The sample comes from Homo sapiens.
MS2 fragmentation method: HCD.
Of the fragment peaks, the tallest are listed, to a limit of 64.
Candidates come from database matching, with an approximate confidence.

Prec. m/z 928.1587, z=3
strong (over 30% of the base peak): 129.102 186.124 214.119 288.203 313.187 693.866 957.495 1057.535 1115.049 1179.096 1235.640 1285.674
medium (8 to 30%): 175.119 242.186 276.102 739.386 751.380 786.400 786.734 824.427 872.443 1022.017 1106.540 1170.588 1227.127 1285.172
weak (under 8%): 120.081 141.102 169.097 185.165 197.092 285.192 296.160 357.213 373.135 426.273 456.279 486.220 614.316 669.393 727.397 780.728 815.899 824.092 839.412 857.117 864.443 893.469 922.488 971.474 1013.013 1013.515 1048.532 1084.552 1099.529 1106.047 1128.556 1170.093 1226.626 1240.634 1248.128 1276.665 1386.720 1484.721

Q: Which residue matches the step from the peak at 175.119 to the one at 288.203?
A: Subtraction gives 113.084, which matches the residue mass of leucine or isoleucine (L/I) (113.084).

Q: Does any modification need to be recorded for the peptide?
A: No, none.

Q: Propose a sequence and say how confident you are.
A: NVVLKDAEGILEDLQSYRGAGHEIR (very strong, 99%)

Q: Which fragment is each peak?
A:
y1+ 175.119
y2+ 288.203
y7+ 739.386
y12+ 1386.720
y12++ 693.866
y13++ 751.380
y14++ 815.899
y15++ 872.443
y17++ 957.495
y18++ 1022.017
y19++ 1057.535
y20++ 1115.049
y21++ 1179.096
y22++ 1235.640
y22+++ 824.092
y23++ 1285.172
y23+++ 857.117
b2+ 214.119
b3+ 313.187
b4+ 426.273
b6+ 669.393
b23++ 1248.128
y10-NH3+ 1128.556
y13-NH3+ 1484.721
y18-H2O++ 1013.013
y19-H2O++ 1048.532
y20-H2O++ 1106.047
y20-NH3++ 1106.540
y21-H2O++ 1170.093
y21-NH3++ 1170.588
y22-H2O++ 1226.626
y22-NH3++ 1227.127
y23-NH3++ 1276.665
b2-NH3+ 197.092
b3-NH3+ 296.160
a2+ 186.124
a3+ 285.192
parent-NH3+++ 922.488
internal LK 242.186
internal LKD 357.213
internal DAEG 373.135
internal VLKD 456.279
internal EDLQ 486.220
y22+++ M+1 824.427
y18-H2O++ M+1 1013.515
y23++ M+1 1285.674